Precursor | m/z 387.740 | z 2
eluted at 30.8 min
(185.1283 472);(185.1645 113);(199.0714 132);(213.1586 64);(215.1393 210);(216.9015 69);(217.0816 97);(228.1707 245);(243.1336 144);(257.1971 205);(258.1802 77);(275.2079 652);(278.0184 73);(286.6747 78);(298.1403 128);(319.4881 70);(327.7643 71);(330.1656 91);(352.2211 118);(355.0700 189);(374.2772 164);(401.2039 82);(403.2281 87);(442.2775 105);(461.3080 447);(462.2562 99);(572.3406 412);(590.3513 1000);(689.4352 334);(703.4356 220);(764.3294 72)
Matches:
1) ALESVKK (firm)
PTMs: none; Elemental formula: C34H63N9O11; Calculated mass: 773.4647 Da; Share of listed intensity explained: 77%; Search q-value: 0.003; Protein match: Periplasmic heavy metal sensor (CT1309, Q8KCV1); Organism: Chlorobaculum tepidum; Residues whose order the peaks leave open: none
Fragment ions:
(185.1283 472) [b2];(185.1645 113) [unassigned];(199.0714 132) [int ES-18];(213.1586 64) [unassigned];(215.1393 210) [int LE-28];(216.9015 69) [unassigned];(217.0816 97) [int ES];(228.1707 245) [int VK];(243.1336 144) [int LE];(257.1971 205) [y2-18];(258.1802 77) [y2-17];(275.2079 652) [y2];(278.0184 73) [unassigned];(286.6747 78) [y5-18^2];(298.1403 128) [unassigned];(319.4881 70) [unassigned];(327.7643 71) [unassigned];(330.1656 91) [int LES];(352.2211 118) [y6^2];(355.0700 189) [unassigned];(374.2772 164) [y3];(401.2039 82) [b4];(403.2281 87) [unassigned];(442.2775 105) [unassigned];(461.3080 447) [y4];(462.2562 99) [unassigned];(572.3406 412) [y5-18];(590.3513 1000) [y5];(689.4352 334) [unassigned];(703.4356 220) [y6];(764.3294 72) [unassigned]

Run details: Origin (species): Chlorobaculum tepidum TLS. Sample details: material: extracellular sulfur globules; time: 20 hours post incubation. The sample was digested using trypsin. The spectra were recorded with HCD fragmentation.